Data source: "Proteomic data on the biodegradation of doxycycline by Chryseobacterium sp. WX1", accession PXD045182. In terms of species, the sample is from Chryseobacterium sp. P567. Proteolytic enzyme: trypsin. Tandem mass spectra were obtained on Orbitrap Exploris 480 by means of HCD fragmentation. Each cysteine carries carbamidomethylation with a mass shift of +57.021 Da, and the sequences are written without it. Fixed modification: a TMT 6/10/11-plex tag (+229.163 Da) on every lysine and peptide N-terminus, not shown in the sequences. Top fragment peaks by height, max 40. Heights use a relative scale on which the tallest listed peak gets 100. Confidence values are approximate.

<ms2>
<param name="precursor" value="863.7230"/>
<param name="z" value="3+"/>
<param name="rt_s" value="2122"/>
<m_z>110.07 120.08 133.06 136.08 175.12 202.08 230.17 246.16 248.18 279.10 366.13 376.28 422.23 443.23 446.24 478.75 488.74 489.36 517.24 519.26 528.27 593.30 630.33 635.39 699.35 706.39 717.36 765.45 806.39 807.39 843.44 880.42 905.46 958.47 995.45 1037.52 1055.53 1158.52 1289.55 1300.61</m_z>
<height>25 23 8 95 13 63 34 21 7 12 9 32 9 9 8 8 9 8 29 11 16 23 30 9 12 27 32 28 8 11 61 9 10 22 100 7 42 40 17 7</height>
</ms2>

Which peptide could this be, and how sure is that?
GDDISYDYMMNPN[+0.9840]HLFAEAR
How sure: near certain
Alternatives: n/a

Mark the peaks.
175.12 y1, 246.16 y2, 446.24 y4, 593.30 y5, 706.39 y6, 843.44 y7, 422.23 y7²⁺, 958.47 y8, 1055.53 y9, 528.27 y9²⁺, 1300.61 y11, 517.24 b3, 630.33 b4, 717.36 b5, 880.42 b6, 995.45 b7, 1158.52 b8, 1289.55 b9, 1037.52 y9-H2O, 519.26 y9-H2O²⁺, 699.35 b5-H2O, 279.10 internal-YD, 366.13 internal-SYD, 110.07 immonium H, 120.08 immonium F, 136.08 immonium Y, 230.17 intact tag

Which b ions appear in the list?
b3, b4, b5, b6, b7, b8 and b9.

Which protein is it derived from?
Uncharacterized protein (EU348_16240, A0A411DQI2, Chryseobacterium indologenes), residues 470 to 489.

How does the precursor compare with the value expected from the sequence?
Expected m/z 863.7244; deviation -1.7 ppm.